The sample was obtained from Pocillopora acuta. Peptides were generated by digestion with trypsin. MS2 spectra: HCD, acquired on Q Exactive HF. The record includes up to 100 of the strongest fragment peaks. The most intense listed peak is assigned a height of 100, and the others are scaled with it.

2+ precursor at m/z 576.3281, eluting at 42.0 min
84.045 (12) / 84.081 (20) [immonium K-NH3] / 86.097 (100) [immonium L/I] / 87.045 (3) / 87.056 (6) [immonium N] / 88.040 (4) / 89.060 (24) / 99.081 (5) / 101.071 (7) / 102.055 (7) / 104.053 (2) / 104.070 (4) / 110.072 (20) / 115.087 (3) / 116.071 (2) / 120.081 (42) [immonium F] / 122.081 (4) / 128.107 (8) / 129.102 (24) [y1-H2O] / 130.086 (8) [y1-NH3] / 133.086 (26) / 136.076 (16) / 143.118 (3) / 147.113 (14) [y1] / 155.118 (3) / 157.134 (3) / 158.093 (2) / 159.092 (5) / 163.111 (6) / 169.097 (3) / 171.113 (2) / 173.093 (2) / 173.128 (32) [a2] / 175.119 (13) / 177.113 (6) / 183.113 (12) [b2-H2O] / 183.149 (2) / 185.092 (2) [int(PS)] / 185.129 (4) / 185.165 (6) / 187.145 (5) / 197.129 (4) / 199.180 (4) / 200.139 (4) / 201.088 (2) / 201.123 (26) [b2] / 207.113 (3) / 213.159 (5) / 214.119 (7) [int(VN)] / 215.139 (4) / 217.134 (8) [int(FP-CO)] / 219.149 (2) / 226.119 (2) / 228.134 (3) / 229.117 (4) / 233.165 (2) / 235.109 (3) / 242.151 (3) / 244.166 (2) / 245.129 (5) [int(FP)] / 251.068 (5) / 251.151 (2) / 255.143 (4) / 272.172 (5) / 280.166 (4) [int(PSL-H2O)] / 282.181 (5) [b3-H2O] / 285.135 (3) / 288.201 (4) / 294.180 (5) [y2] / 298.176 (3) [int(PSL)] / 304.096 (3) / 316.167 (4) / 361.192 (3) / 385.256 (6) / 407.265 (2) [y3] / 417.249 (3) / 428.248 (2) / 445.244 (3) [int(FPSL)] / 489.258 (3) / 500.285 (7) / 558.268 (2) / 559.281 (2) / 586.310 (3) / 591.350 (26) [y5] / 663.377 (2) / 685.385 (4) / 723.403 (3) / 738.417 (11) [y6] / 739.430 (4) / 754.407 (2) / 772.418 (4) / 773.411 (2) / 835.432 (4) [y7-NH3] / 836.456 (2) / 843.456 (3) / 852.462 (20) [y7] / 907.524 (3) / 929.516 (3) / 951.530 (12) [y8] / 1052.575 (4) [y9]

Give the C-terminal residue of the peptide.
Lysine, symbol K.

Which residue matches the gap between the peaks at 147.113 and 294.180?
Here the gap is 147.067, a match for phenylalanine (F) with its residue mass of 147.068.

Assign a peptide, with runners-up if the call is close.
VTVNFPSLFK (99%)

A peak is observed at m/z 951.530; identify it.
Ion y8 is the peak at m/z 951.530: the last 8 residues (VNFPSLFK), charge 1+.